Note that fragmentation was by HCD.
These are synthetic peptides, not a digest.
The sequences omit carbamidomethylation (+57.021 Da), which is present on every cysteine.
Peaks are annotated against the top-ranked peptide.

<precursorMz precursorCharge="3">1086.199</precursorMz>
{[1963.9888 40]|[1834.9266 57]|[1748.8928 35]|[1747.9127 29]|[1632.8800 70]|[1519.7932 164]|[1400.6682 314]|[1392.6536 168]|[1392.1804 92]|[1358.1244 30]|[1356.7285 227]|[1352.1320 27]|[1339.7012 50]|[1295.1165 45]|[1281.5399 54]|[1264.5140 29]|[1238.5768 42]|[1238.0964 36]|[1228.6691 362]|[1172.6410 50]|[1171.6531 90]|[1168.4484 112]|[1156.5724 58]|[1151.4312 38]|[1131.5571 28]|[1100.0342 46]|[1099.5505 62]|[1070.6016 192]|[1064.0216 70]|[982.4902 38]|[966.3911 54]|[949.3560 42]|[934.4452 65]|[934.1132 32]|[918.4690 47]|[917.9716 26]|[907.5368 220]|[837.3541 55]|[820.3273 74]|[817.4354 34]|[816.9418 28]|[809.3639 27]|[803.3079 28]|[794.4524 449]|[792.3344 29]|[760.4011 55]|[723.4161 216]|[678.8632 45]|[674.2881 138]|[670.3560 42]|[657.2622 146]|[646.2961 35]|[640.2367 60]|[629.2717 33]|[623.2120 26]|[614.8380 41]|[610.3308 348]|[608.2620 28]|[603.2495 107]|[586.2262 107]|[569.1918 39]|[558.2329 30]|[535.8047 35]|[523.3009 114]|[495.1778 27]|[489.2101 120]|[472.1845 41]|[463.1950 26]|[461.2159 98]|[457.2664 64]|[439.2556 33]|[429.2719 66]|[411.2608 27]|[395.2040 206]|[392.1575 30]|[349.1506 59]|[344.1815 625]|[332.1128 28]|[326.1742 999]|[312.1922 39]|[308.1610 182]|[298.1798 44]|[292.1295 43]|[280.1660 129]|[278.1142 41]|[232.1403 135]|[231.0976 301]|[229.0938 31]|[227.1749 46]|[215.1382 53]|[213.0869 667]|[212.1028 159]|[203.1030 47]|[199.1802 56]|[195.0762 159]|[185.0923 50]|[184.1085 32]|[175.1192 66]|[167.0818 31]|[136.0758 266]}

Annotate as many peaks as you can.
326.1742 is b3-H2O, 213.0869 is b2-H2O, 344.1815 is b3, 794.4524 is y7, 1228.6691 is y11, 610.3308 is y5, 1400.6682 is y24 2+, 231.0976 is b2, 136.0758 is immonium Y, 1356.7285 is y12, 907.5368 is y8, 723.4161 is y6, 395.2040 is y3, 1070.6016 is y9, 1519.7932 is y13, 212.1028 is internal PN, 674.2881 is internal PNNYNA, 232.1403 is y2, 489.2101 is internal PNNY, 523.3009 is y4, 603.2495 is internal PNNYN, 1171.6531 is y10, 1632.8800 is y14, 1064.0216 is y18 2+, 429.2719 is a4, 175.1192 is y1, 457.2664 is b4, 1099.5505 is y19 2+, 349.1506 is internal YNA, 1156.5724 is y20 2+, 1834.9266 is y16, 199.1802 is internal LL-CO, 760.4011 is y13 2+, 215.1382 is internal TL, 1339.7012 is y12-NH3, 203.1030 is a2, 918.4690 is y16 2+ isotope, 227.1749 is internal LL, 678.8632 is y12 2+, 1295.1165 is y22 2+, 292.1295 is internal YQ, 670.3560 is y12-NH3 2+, 614.8380 is y11 2+, 278.1142 is internal NY, 1963.9888 is y17, 982.4902 is y17 2+, 1238.0964 is y21 2+, 535.8047 is y9 2+, 439.2556 is b4-H2O, 184.1085 is internal PN-CO, 229.0938 is internal NN, 392.1575 is internal NNY, 1747.9127 is y15, 816.9418 is y14 2+, 1352.1320 is y23 2+, 917.9716 is y16 2+, 463.1950 is internal NYNA

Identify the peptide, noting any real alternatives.
ETLLPNNYNAYESDLYQGTYIALSKYGR
Confidence in the match: 0.99
Also possible: n/a

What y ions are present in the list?
y1, y2, y3, y4, y5, y6, y7, y8, y9, y10, y11, y12, y13, y14, y15, y16, y17, y18, y19, y20, y21, y22, y23 and y24.

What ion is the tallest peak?
m/z 326.1742 is assigned as b3-H2O, that is, the first 3 residues (ETL), charge 1+ after loss of water.